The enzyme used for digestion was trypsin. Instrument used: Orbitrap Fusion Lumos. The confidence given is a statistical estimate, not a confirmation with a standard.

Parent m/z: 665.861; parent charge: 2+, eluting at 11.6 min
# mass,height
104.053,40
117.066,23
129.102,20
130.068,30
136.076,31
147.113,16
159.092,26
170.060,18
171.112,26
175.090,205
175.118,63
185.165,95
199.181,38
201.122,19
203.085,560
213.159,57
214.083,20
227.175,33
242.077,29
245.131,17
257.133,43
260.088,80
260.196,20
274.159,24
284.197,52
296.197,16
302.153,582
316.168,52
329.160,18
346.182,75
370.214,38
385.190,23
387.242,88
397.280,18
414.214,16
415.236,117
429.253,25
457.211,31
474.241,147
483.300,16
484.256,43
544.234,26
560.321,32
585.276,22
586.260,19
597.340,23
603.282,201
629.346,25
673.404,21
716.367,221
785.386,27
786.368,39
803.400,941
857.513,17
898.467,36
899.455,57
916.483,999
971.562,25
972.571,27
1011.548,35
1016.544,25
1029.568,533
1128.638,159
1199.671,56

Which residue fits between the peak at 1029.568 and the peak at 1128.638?
The spacing of 99.070 matches valine (V), whose residue mass is 99.068.

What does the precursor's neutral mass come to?
Evaluating 2 × (m/z − 1.00728) gives 1329.707 Da.

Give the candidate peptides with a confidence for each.
MAVILSLEQGNR (confidence 0.99)

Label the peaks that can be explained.
916.48 y8 | 803.40 y7 | 302.15 b3 | 203.09 b2 | 1029.57 y9 | 716.37 y6 | 175.09 a2 | 603.28 y5 | 1128.64 y10 | 474.24 y4 | 415.24 b4 | 185.17 int. VI-CO | 387.24 a4 | 346.18 y3 | 175.12 y1 | 899.46 y8-NH3 | 213.16 int. VI | 1199.67 y11 | 284.20 int. AVI | 104.05 imm. M | 786.37 y7-NH3 | 199.18 int. IL-CO | 898.47 y8-H2O | 1011.55 y9-H2O | 227.18 int. IL | 457.21 y4-NH3 | 785.39 y7-H2O | 171.11 int. AV | 274.16 a3 | 597.34 b6-H2O | 585.28 y5-H2O | 586.26 y5-NH3 | 201.12 int. LS | 397.28 int. AVIL | 329.16 y3-NH3

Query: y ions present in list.
y1, y3, y4, y5, y6, y7, y8, y9, y10 and y11.

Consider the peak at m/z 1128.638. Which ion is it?
The ion at m/z 1128.638 is y10, corresponding to the last 10 residues (VILSLEQGNR), charge 1+.

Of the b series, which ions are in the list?
b2, b3 and b4.